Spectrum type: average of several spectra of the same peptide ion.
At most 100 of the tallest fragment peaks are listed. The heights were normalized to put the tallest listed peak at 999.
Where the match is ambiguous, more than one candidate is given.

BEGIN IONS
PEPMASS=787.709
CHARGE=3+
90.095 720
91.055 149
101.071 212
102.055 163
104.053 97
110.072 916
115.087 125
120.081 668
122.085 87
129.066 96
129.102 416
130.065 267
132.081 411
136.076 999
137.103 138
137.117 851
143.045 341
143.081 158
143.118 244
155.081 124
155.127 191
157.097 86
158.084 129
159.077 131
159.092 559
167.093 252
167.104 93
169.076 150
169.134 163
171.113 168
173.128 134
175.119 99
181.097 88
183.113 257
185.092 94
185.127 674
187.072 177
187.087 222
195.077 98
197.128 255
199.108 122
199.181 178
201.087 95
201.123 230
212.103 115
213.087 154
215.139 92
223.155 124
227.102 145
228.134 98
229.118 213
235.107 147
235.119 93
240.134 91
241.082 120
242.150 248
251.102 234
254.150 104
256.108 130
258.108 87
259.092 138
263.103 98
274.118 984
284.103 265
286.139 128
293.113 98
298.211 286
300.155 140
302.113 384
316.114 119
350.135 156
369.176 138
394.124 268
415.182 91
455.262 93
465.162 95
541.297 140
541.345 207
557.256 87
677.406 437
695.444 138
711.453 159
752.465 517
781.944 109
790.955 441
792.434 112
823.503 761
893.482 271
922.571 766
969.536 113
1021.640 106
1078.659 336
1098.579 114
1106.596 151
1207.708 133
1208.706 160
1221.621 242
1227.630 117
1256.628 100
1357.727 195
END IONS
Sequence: DWFDYDAVKDNVTDK(+8.01)NELR(+10.01)
Chance of being right: 99%
Modifications: a heavy SILAC label on K15 and a heavy SILAC label on R19 | Molecular formula: C91[13C]12H151N21[15N]6O36 | Matched intensity: 30% | Cleavages seen: 9 of 18 | From protein: Asparagine synthetase B [glutamine-hydrolyzing] (asnB, P22106) | Species: Escherichia coli
Assigned peaks: immonium E 102.055 | immonium F 120.081 | immonium Y 136.076 | immonium W 159.092 | y1 185.127 | a2 274.118 | b2-H2O 284.103 | int. DAV 286.139 | y2 298.211 | b2 302.113 | int. YDA 350.135 | int. DYD 394.124 | int. DYDA 465.162 | y4 541.297 | y5 677.406 | y6 792.434 | y7 893.482 | y9 1106.596 | y10 1221.621

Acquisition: The sample derives from Escherichia coli. The experiment used HCD for fragmentation.